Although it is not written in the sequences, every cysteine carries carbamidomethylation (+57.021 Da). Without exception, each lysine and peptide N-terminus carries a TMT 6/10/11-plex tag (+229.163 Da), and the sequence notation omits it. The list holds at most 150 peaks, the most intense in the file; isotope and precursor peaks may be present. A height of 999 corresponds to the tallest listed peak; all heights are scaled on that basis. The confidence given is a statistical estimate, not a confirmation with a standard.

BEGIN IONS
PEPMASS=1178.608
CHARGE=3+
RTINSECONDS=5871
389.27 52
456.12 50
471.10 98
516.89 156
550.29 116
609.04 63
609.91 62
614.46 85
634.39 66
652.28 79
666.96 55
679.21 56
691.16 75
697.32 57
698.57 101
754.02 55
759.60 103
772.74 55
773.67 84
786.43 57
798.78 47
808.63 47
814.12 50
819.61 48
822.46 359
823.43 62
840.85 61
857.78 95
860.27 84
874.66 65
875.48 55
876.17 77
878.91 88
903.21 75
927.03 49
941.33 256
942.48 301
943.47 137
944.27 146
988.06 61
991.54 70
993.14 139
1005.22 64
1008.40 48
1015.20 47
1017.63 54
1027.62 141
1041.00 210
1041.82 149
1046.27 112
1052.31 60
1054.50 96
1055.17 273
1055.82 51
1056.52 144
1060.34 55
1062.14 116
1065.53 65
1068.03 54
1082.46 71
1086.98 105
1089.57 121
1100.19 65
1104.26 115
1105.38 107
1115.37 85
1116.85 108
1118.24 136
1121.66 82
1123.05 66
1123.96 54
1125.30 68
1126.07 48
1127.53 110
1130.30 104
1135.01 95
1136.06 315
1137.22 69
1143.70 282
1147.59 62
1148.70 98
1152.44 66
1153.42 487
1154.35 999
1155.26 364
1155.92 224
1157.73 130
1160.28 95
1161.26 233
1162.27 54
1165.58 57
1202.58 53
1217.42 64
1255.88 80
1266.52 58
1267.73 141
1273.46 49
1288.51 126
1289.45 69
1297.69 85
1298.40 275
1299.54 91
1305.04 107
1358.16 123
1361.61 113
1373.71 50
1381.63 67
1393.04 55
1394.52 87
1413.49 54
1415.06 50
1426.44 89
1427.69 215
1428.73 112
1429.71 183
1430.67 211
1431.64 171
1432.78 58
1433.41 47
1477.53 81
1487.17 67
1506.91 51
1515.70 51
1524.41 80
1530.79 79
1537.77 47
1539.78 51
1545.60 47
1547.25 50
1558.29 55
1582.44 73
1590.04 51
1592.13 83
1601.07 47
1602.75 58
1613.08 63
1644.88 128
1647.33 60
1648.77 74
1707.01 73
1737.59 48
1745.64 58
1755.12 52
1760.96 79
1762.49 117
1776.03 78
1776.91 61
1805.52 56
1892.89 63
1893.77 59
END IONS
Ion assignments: y(3) at 550.29 | y(4) at 697.32 | b(12)^2 at 822.46 | y(6) at 941.33 | b(14)^2 at 944.27 | b(16)^2 at 1054.50 | y(7) at 1056.52 | b(17)^2 at 1135.01 | y(8) at 1153.42 | b(8) at 1217.42 | y(9) at 1266.52 | y(20)^2 at 1273.46 | y(10) at 1426.44 | b(10) at 1429.71
Peptide candidates:
#1 VFHYVLDNLVNVMNGYCLPDPFFSSK (good)
PTMs: only the fixed ones; Calculated mass: 3532.7929 Da; Bonds covered: 12 of 25; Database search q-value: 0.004; From protein: Acetyl-CoA carboxylase 1 (ACACA, Q13085); Location: 852-877; Neutral mass: 3532.802 Da; Residues whose order the peaks leave open: V1-L6, D7-N8, L9-V10, N11-V12, M13-N14, G15-Y16, P21-F22, S24-K26

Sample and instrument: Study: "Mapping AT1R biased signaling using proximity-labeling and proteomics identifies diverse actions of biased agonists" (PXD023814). This sample is of Homo sapiens origin. Sample details: material: cells (streptavidin-enriched proximity-labeled proteins); genotype: doxycycline-inducible AT1R-APEX overexpression; extract: biotin-streptavidin enrichment; method: TMT multiplexed labeling, Orbitrap. Digestion protease: trypsin. Fragmentation technique: CID. Fragment tolerance: 0.5 m/z.